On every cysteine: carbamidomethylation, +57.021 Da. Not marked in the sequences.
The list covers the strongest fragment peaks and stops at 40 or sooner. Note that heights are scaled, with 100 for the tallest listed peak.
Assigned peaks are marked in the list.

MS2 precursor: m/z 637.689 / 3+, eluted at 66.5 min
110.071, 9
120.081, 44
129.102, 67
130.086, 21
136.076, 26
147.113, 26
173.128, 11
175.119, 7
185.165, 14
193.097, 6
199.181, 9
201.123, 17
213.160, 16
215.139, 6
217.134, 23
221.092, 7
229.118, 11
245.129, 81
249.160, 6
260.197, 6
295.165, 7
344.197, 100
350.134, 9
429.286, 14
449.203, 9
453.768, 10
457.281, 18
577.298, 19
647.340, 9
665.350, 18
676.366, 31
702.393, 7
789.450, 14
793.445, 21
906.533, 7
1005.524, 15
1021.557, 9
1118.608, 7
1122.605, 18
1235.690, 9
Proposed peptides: no reliable match
Neutral mass: 1910.045 Da

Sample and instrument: The protein sample was treated with trypsin for digestion. For these measurements the instrument was Orbitrap Exploris 480 and fragmentation was done by HCD.